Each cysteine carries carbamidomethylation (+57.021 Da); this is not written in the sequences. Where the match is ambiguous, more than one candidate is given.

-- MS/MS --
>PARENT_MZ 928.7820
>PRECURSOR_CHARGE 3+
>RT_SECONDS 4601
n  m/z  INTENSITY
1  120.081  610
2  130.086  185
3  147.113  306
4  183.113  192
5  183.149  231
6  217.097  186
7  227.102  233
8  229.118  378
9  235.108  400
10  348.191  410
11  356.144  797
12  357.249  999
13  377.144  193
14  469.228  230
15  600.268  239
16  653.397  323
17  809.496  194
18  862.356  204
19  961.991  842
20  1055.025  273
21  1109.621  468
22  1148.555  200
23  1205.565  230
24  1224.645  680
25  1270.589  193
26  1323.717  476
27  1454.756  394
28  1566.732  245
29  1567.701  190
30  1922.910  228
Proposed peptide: LN[Deamidated]FNGEGEPEELMVDNWRPAQPLK
Match probability: 60%
Alternative assignments: LNFN[Deamidated]GEGEPEELMVDNWRPAQPLK (prob. 30%)
Peak annotations for the leading candidate:
120.081  immonium F
130.086  y1-NH3
147.113  y1
227.102  internal-EP
229.118  b2
348.191  a3
356.144  internal-EPE
357.249  y3
377.144  internal-N[Deamidated]FN
469.228  internal-PEEL
600.268  internal-PEELM
653.397  y6
809.496  y7
862.356  b8
961.991  y16++
1055.025  y18++
1109.621  y9
1224.645  y10
1323.717  y11
1454.756  y12

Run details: The origin of the sample is Homo sapiens. The sample: clinical group: histologically normal; time: adult; material: retina; extract: basic reversed-phase peptide fractionation; method: basic reversed-phase fractionation, LTQ Orbitrap Elite; fraction: 08. Protease: trypsin. Precursor fragmentation: HCD.